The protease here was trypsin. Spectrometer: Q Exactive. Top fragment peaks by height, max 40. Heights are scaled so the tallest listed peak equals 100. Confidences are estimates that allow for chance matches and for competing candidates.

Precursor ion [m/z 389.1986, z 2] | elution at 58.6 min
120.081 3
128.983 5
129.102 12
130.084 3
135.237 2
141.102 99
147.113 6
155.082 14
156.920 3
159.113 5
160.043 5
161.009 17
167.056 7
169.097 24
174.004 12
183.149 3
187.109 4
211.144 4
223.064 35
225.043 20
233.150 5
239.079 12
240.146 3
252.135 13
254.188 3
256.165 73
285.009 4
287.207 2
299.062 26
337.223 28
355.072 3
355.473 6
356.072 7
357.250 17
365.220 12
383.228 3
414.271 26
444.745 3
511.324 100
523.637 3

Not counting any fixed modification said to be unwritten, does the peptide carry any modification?
Yes, the peptide bears phosphorylation on S1.

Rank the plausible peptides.
S(ph)VPGPLK (prob. 0.95)

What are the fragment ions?
511.324 -> y5 | 256.165 -> y5++ | 414.271 -> y4 | 169.097 -> b2-H3PO4 | 357.250 -> y3 | 155.082 -> PG internal | 252.135 -> PGP internal | 129.102 -> y1-H2O | 239.079 -> a2 | 365.220 -> PGPL internal | 147.113 -> y1 | 211.144 -> PL internal | 130.084 -> y1-NH3 | 183.149 -> PL-CO internal

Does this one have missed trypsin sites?
No site was missed.

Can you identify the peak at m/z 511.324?
Ion: y5. m/z: 511.324. Corresponds to the last 5 residues (PGPLK), charge 1+.

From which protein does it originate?
Serine/threonine-protein kinase 4 (STK4, Q13043), residues 414 to 420.